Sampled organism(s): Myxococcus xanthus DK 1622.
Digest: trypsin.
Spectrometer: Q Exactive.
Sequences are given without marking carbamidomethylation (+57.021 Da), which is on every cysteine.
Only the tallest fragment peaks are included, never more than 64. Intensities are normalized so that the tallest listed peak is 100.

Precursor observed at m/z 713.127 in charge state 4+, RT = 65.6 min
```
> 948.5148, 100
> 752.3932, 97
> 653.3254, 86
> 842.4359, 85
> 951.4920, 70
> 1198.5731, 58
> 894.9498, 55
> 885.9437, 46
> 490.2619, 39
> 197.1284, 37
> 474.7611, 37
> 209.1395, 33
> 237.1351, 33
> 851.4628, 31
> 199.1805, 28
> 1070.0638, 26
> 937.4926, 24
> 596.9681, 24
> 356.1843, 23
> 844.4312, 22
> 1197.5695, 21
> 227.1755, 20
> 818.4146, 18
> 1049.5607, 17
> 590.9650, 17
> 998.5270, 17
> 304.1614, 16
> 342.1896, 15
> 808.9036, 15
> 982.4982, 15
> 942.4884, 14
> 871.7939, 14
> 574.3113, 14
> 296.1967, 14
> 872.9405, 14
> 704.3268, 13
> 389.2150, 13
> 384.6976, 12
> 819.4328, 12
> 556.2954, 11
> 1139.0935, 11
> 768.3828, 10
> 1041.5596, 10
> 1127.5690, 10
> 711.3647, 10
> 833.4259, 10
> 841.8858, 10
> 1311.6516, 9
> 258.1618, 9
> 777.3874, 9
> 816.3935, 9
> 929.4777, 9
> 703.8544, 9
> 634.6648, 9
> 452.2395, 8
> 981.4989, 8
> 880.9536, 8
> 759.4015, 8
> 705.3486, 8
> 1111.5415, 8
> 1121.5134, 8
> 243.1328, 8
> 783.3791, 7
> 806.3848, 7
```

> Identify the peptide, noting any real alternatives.
- HVHSLHGYFLRPGDATLPVVYTVDR - 99%

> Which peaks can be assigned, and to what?
197.13: int PV
209.14: a(2)
237.14: b(2)
296.20: int PVV
356.18: b(6)(2+)
384.70: b(7)(2+)
389.22: y(3)
474.76: y(8)(2+)
490.26: y(4)
556.30: b(5)-18
574.31: b(5)
596.97: b(16)(3+)
634.66: b(17)(3+)
653.33: y(5)
711.36: b(6)
752.39: y(6)
759.40: y(20)(3+)
768.38: b(7)
808.90: b(14)(2+)
844.43: b(15)(2+)
851.46: y(7)
871.79: y(23)(3+)
885.94: b(16)-18(2+)
894.95: b(16)(2+)
942.49: b(17)-18(2+)
948.51: y(8)
951.49: b(17)(2+)
1041.56: y(18)(2+)
1049.56: b(19)(2+)
1070.06: y(19)(2+)

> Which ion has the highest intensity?
m/z 948.5148 is assigned as y(8), that is, the last 8 residues (PVVYTVDR), charge 1+.